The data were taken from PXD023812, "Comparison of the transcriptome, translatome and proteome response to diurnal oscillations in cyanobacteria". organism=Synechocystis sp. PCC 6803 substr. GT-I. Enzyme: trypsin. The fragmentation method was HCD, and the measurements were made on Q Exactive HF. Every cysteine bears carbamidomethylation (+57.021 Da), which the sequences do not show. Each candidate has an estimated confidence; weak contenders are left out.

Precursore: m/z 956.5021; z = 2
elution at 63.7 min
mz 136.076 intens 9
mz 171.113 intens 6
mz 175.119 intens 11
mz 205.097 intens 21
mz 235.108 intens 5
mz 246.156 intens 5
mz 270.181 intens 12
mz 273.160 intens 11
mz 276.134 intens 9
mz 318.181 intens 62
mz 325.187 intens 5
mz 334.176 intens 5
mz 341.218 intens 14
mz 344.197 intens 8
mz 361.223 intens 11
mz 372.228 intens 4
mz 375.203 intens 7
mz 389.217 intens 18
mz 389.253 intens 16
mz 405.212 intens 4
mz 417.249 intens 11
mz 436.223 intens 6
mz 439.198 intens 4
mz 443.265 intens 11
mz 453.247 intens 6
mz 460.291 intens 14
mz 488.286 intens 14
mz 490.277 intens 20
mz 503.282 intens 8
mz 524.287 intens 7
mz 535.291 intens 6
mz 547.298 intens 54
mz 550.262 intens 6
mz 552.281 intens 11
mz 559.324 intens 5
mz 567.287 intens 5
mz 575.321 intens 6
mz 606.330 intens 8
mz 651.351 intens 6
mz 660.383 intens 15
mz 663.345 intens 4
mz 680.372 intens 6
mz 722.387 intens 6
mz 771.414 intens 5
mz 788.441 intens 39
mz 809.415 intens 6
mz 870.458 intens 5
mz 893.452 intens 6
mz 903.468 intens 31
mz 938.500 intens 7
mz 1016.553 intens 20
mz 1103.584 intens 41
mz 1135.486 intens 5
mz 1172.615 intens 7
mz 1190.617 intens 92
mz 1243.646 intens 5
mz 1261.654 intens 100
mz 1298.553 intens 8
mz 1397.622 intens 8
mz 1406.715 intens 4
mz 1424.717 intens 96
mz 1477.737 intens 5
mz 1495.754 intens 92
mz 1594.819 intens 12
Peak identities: 175.119: y1 | 246.156: y2 | 490.277: y4 | 547.298: y5 | 660.383: y6 | 788.441: y7 | 903.468: y8 | 1016.553: y9 | 1103.584: y10 | 1190.617: y11 | 1261.654: y12 | 1424.717: y13 | 1495.754: y14 | 1594.819: y15 | 205.097: b2 | 318.181: b3 | 417.249: b4 | 488.286: b5 | 651.351: b6 | 722.387: b7 | 809.415: b8 | 771.414: y7-NH3 | 1172.615: y11-H2O | 1243.646: y12-H2O | 1406.715: y13-H2O | 1477.737: y14-H2O | 389.253: a4 | 460.291: a5 | 171.113: GL internal | 235.108: AY internal | 270.181: GLV internal | 334.176: VAY internal | 341.218: GLVA internal | 405.212: VAYA internal | 136.076: imm(Y)
Possible identities:
  FGLVAYASSLDQIGPFAR: 99%
Molecular formula: C89H134N22O25; Error: +0.3 ppm; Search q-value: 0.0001; Taxon: Synechocystis sp.; Neutral mass: 1910.990 Da; Order not fixed by the main ion series: F1-G2, P15-F16